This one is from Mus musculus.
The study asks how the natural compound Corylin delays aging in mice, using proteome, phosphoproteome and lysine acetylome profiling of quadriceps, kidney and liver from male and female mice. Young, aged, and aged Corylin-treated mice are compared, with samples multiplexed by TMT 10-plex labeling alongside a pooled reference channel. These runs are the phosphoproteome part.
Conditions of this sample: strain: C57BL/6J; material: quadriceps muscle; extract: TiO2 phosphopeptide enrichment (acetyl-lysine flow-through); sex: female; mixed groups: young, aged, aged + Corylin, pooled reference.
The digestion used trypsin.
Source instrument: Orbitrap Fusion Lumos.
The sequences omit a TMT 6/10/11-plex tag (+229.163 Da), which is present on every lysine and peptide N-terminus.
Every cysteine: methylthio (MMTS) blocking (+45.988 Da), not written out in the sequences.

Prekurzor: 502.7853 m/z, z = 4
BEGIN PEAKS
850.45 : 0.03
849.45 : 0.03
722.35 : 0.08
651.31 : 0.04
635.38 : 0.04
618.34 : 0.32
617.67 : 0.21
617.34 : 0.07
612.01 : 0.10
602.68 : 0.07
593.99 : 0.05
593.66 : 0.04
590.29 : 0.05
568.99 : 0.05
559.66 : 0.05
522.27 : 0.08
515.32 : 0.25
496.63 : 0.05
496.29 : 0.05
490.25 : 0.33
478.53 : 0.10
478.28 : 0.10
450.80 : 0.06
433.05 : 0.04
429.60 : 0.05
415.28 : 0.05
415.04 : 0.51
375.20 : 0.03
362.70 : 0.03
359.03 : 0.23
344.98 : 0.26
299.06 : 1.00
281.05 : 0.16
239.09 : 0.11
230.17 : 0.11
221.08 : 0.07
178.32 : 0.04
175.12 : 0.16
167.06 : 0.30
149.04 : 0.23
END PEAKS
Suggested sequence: LKEAETRAEFAER
Reliability: 99%
PTMs: only the fixed ones; Precursor error: -1.7 ppm; Backbone bonds with an ion: 9 of 12; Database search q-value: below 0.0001; Observed mass: 2007.112 Da; Stretches of unproven order: L1-E3, T6-R7
Labelled peaks: [(175.12, "y1"), (230.17, "intact tag"), (375.20, "y3"), (415.28, "b3(2+)"), (429.60, "b7(3+)"), (450.80, "b4(2+)"), (490.25, "y8(2+)"), (496.29, "b9(3+)"), (496.63, "b9(3+) iso1"), (515.32, "b5(2+)"), (522.27, "y4"), (568.99, "b11(3+)"), (590.29, "y10(2+)"), (612.01, "b12(3+)"), (635.38, "b7-NH3(2+)"), (651.31, "y5"), (722.35, "y6")]